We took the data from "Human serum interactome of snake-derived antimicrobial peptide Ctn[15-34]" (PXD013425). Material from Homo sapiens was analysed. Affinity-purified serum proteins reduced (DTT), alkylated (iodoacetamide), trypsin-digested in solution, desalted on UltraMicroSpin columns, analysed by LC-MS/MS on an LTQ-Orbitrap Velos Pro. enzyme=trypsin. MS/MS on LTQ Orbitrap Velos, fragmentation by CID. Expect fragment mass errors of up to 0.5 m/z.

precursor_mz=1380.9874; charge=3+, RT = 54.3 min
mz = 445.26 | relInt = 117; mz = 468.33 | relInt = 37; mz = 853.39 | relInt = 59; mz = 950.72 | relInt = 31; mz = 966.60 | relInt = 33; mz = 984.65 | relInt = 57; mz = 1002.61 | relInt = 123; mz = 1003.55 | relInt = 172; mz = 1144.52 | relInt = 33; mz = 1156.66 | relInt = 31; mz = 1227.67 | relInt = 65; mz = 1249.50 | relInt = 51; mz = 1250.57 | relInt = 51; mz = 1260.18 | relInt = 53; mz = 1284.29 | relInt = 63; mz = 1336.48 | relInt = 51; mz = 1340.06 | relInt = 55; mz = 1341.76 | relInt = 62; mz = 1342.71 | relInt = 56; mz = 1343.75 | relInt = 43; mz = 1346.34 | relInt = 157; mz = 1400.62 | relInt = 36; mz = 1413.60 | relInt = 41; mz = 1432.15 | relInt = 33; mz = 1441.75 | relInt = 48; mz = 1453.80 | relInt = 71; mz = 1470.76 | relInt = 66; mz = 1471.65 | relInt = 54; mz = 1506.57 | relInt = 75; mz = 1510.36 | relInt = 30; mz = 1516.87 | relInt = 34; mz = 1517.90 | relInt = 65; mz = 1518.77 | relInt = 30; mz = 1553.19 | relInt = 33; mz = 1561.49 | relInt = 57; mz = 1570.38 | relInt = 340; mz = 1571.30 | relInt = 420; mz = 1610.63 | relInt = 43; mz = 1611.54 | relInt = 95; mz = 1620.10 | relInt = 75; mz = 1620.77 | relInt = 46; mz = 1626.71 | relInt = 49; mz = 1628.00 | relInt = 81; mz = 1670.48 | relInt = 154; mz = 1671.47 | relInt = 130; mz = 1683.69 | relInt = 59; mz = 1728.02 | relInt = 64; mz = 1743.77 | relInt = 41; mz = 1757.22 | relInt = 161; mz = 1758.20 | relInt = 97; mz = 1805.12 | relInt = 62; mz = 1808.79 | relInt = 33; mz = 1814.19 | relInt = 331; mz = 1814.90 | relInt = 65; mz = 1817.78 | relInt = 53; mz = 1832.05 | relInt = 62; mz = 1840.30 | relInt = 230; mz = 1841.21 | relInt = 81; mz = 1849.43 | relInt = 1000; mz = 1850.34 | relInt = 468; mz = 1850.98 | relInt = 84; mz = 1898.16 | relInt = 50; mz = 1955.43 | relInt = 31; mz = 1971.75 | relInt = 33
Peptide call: ESQDKTLSLPELEQQQEQQQEQQQEQVQM[+15.9949]LAPLES
Probability: 90%
Chemical formula: C171H278N48O69S
Theoretical neutral mass: 4139.9441 Da
Mass error: -0.9 ppm
Intensity explained: 20%
Backbone bonds with an ion: 8 of 34
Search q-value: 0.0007
Protein's organism: Homo sapiens
Peak annotations:
y4: 445.26
y9: 1003.55
y13: 1516.87
y28²⁺: 1670.48
b9: 1002.61
b12: 1341.76
b13: 1470.76
b29²⁺: 1757.22
b13-NH3: 1453.80
b24-H2O²⁺: 1432.15
b31-H2O²⁺ or b31-NH3²⁺: 1840.30
b12 isotope: 1342.71
b13 isotope: 1471.65